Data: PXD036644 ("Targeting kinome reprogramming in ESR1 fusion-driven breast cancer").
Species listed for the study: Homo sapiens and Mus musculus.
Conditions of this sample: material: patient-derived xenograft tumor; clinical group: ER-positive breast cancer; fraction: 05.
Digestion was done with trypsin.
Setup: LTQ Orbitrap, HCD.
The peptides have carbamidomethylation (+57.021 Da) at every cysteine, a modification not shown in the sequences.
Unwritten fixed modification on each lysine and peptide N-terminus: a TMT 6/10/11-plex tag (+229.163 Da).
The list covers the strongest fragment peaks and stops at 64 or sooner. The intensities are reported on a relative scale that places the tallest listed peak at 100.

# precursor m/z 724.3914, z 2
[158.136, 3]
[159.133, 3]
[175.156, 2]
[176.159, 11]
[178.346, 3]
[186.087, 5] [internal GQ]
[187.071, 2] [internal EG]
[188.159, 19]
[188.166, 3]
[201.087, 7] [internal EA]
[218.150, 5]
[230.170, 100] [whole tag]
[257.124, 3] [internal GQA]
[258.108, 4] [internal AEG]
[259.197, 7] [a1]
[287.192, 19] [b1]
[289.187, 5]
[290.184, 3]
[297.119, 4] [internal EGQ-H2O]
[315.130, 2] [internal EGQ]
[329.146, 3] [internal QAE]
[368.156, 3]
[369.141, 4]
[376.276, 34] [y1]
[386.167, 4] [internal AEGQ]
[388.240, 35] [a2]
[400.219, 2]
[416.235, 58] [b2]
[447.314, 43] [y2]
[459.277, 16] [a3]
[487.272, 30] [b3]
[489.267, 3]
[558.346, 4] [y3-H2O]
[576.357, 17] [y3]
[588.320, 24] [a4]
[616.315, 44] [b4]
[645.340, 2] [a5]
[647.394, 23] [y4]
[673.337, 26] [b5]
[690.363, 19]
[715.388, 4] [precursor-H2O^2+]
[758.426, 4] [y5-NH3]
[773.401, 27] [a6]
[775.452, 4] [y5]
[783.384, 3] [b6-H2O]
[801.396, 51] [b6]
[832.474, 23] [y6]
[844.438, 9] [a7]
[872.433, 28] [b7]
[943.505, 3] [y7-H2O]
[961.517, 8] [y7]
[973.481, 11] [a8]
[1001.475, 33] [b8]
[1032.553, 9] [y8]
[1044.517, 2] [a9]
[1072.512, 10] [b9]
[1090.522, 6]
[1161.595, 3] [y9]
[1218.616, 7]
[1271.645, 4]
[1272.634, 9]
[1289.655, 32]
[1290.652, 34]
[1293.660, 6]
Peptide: GEAEGQAEAK, confident
Monoisotopic mass: 1446.7720 Da; Matched intensity: 80%; Bonds covered: 9 of 9; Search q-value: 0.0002; From protein: Cell growth regulator with EF hand domain protein 1 (CGREF1, Q99674); Taxon: Homo sapiens; Neutral mass: 1446.768 Da; Order taken from the database: none